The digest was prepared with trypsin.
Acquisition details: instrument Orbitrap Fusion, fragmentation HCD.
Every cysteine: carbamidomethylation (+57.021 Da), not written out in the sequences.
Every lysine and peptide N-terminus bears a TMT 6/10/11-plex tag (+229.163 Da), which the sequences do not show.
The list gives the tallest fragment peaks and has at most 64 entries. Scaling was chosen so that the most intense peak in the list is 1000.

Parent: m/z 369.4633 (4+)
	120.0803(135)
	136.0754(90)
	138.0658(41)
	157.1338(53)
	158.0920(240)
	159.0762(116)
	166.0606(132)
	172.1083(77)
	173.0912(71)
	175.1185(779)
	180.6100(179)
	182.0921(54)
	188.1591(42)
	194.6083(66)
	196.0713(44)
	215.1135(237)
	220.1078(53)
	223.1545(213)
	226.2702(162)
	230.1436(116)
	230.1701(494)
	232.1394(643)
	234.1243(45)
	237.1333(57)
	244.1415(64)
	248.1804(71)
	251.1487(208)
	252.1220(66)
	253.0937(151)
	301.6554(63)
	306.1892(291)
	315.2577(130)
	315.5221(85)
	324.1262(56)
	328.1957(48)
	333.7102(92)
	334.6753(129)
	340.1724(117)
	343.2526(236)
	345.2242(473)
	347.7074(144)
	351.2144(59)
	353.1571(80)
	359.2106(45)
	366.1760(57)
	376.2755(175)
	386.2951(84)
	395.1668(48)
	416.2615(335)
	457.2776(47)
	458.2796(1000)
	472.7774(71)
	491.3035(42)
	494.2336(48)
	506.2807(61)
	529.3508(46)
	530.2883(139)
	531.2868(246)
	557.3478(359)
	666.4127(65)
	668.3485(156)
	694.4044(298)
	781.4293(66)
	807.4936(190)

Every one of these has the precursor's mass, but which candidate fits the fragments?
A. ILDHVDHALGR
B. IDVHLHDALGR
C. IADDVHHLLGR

It's B: IDVHLHDALGR. Match counts for b and y ions: 9 for A, 17 for B and 5 for C.

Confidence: high
Fragment annotation:
- 158.0920: y1-NH3
- 175.1185: y1
- 215.1135: y2-NH3
- 223.1545: internal HL-CO
- 230.1701: cleaved tag
- 232.1394: y2
- 237.1333: internal VH
- 251.1487: internal HL
- 253.0937: internal HD
- 315.2577: a1
- 315.5221: b6+++
- 328.1957: y3-NH3
- 334.6753: y6++
- 343.2526: b1
- 345.2242: y3
- 347.7074: b4++
- 366.1760: internal LHD
- 416.2615: y4
- 458.2796: b2
- 472.7774: b6++
- 529.3508: a3
- 530.2883: b7++
- 531.2868: y5
- 557.3478: b3
- 666.4127: a4
- 668.3485: y6
- 694.4044: b4
- 781.4293: y7
- 807.4936: b5